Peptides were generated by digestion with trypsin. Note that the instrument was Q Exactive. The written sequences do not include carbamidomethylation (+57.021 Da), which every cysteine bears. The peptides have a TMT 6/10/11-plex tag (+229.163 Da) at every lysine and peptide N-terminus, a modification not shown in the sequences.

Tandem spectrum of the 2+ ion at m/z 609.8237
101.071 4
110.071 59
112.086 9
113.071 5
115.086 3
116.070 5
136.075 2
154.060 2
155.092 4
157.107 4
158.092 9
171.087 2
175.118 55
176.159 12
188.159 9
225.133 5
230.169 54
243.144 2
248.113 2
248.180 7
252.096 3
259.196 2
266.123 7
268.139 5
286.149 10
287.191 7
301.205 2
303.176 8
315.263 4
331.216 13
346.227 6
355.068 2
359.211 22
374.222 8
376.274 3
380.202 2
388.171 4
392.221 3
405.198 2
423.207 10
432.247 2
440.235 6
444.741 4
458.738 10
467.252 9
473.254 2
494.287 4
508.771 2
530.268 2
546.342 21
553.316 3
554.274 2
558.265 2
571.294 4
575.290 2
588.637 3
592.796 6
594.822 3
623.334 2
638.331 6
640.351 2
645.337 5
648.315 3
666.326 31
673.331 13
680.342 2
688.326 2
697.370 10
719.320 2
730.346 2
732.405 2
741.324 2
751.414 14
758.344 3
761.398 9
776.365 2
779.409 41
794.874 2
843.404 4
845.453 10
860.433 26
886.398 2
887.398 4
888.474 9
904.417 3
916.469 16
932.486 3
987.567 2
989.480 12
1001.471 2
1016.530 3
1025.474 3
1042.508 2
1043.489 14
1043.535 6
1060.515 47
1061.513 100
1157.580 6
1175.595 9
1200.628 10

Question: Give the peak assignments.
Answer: y1 (175.118); y2 (303.176); y3 (440.235); y4 (553.316); y5 (640.351); y6 (697.370); y7 (860.433); b1 (359.211); b4 (666.326); b5 (779.409); b6 (916.469); b6²⁺ (458.738); y1-H2O (157.107); y1-NH3 (158.092); y2-NH3 (286.149); y3-NH3 (423.207); y6-NH3 (680.342); y7-NH3 (843.404); b4-H2O (648.315); b5-H2O (761.398); a1 (331.216); a4 (638.331); a5 (751.414); a6 (888.474); imm Q (101.071); imm H (110.071); imm R-NH3 (112.086); imm Y (136.075); tag ion (230.169)

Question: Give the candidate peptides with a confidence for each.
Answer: EYGSLHQR, probability 0.99

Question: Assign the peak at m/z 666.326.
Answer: Ion: b4. m/z: 666.326. Corresponds to the first 4 residues (EYGS), charge 1+.

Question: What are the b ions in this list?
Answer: b1, b4, b5 and b6.

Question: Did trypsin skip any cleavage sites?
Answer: No site was missed.

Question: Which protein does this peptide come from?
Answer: C-Jun-amino-terminal kinase-interacting protein 4 (NEMVEDRAFT_v1g87399, A7RNC5), residues 158 to 165.